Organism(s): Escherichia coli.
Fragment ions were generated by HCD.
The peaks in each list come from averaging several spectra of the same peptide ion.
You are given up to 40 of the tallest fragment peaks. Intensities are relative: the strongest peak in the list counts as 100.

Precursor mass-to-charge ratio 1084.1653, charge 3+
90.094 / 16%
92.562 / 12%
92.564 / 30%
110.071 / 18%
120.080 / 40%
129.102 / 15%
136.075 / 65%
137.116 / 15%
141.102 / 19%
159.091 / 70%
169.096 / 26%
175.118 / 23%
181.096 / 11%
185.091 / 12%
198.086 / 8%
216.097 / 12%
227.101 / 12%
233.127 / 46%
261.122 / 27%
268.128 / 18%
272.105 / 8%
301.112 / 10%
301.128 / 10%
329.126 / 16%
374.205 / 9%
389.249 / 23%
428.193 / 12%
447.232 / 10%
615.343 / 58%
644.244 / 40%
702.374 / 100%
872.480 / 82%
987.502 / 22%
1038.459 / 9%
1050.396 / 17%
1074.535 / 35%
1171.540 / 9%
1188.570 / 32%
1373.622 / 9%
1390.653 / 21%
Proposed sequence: NDAGGLQSPACGVVCDPYICVNSDGISPELTR (0.90)
Formula: C135H216N38O49S3
Monoisotopic mass: 3249.4740 Da
Cleavages seen: 10 of 31
Residues the ladder does not order: N1-A3, G4-I19, C20-V21, G25-I26, P28-E29, L30-T31
What each peak is:
90.094 / 16% "?"
92.562 / 12% "?"
92.564 / 30% "?"
110.071 / 18% "?"
120.080 / 40% "?"
129.102 / 15% "?"
136.075 / 65% "imm(Y)"
137.116 / 15% "?"
141.102 / 19% "int(PA-28)"
159.091 / 70% "?"
169.096 / 26% "int(PA)"
175.118 / 23% "y1"
181.096 / 11% "?"
185.091 / 12% "int(SP)"
198.086 / 8% "int(QS-18)"
216.097 / 12% "int(QS)"
227.101 / 12% "int(PE)"
233.127 / 46% "int(PY-28)"
261.122 / 27% "int(PY)"
268.128 / 18% "?"
272.105 / 8% "int(PAC)"
301.112 / 10% "b3"
301.128 / 10% "?"
329.126 / 16% "int(PACG)"
374.205 / 9% "int(PYI)"
389.249 / 23% "y3"
428.193 / 12% "int(PACGV)"
447.232 / 10% "?"
615.343 / 58% "y5"
644.244 / 40% "?"
702.374 / 100% "y6"
872.480 / 82% "y8"
987.502 / 22% "y9"
1038.459 / 9% "?"
1050.396 / 17% "?"
1074.535 / 35% "y10"
1171.540 / 9% "y11-17"
1188.570 / 32% "y11"
1373.622 / 9% "y13-17"
1390.653 / 21% "y13"